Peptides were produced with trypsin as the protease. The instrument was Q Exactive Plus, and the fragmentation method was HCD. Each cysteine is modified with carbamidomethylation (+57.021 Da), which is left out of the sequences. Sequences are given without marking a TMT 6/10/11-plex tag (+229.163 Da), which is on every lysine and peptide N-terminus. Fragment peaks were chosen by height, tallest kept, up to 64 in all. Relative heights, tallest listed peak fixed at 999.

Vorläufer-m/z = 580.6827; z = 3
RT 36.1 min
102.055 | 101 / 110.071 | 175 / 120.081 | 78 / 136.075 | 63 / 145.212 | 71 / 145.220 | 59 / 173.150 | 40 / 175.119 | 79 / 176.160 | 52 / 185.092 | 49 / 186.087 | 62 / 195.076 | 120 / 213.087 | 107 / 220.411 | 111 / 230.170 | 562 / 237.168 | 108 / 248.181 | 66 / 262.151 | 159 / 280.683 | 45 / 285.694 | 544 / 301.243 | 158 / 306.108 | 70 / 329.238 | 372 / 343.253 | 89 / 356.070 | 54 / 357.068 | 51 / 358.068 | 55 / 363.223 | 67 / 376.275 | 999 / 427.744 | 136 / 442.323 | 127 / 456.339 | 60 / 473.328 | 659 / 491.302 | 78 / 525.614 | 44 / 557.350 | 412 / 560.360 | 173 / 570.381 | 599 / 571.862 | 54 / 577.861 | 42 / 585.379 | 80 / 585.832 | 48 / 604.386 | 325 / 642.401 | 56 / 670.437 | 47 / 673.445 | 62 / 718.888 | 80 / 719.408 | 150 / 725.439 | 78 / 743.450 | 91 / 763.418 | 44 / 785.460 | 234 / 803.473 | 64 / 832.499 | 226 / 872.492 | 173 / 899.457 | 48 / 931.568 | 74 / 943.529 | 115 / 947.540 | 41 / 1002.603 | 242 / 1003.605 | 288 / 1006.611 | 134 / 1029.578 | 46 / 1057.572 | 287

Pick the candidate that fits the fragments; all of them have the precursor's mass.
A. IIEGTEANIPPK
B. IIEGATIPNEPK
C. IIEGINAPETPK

A

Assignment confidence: high, 99%
Interpreted peaks:
ion	m/z
y1	376.275
y2	473.328
y2++	237.168
y3	570.381
y3++	285.694
b1	343.253
b2	456.339
b3	585.379
b4	642.401
b5	743.450
b6	872.492
b7	943.529
b8	1057.572
b5-H2O	725.439
a8	1029.578
E immonium	102.055
cleaved tag	230.170